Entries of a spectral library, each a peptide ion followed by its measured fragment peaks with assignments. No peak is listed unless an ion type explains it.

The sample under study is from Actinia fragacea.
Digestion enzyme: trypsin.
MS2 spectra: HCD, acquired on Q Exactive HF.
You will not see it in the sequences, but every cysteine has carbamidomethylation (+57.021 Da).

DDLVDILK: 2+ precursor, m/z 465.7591
129.1017 441 y1-H2O
130.0858 354 y1-NH3
147.1122 644 y1
203.0652 556 a2
231.0599 602 b2
260.1953 544 y2
328.1855 567 int. DLV
342.2002 107 int. DIL
344.1433 260 b3
373.2789 307 y3
441.2680 200 int. LVDI
488.3056 682 y4
587.3734 999 y5
700.4560 581 y6
Estimated probability: 99%

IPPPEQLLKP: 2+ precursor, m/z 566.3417
102.0548 313 imm. E
116.0702 345 y1
183.1483 289 a2
211.1430 210 b2
226.1541 133 y2-H2O
244.1642 999 y2
357.2480 109 y3
461.2717 150 y8²⁺
509.7966 259 y9²⁺
678.3798 151 int. PPEQLL
775.4296 237 b7
806.4706 329 y7-H2O
921.5353 435 y8
Estimated probability: 99%

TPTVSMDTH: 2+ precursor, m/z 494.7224
110.0710 897 imm. H
156.0760 999 y1
171.1118 833 a2
199.1066 578 b2
257.1231 656 y2
590.2202 634 y5
790.3339 399 y7
Estimated probability: 98%